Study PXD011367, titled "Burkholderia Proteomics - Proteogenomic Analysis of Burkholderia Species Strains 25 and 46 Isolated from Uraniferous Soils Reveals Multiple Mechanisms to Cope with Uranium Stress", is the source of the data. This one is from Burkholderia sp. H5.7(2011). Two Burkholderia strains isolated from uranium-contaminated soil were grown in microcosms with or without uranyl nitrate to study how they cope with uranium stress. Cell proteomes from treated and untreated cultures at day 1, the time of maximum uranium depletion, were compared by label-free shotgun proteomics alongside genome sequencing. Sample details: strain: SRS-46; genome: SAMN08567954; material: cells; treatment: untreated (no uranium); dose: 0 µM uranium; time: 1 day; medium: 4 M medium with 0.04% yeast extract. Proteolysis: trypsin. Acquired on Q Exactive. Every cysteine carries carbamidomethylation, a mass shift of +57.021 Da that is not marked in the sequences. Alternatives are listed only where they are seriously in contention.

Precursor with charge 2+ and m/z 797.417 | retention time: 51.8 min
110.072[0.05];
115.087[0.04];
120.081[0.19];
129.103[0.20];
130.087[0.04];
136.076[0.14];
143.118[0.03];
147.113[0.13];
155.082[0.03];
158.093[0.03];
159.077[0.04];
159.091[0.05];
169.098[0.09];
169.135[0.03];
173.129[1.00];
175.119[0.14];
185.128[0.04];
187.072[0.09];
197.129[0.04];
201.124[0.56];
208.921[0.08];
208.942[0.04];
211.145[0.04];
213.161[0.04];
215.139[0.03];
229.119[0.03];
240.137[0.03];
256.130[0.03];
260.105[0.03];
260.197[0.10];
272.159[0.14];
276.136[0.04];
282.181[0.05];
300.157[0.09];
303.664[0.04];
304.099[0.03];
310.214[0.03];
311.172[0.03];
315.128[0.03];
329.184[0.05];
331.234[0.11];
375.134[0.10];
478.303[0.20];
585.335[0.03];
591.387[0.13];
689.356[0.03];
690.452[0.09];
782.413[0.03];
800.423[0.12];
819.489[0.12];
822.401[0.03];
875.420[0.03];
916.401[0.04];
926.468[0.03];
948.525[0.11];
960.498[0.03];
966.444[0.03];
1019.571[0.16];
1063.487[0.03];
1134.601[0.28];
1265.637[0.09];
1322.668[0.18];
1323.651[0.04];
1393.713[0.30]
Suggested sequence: TVAGMDAEEVLFALK (prob. 0.99)
Calculated mass: 1592.8120 Da
Share of listed intensity explained: 73%
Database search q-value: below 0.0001
Precursor neutral mass: 1592.819 Da
Order taken from the database: T1-V2
Peak annotations:
147.113	y1
260.197	y2
331.234	y3
478.303	y4
591.387	y5
690.452	y6
819.489	y7
948.525	y8
1019.571	y9
1134.601	y10
1265.637	y11
1322.668	y12
1393.713	y13
201.124	b2
272.159	b3
329.184	b4
129.103	y1-18
130.087	y1-17
311.172	b4-18
173.129	a2
159.077	internal DA-28
185.128	internal AL
187.072	internal DA
213.161	internal VL
229.119	internal EV
260.105	internal AGM
304.099	internal GMD
375.134	internal AGMD
120.081	F immonium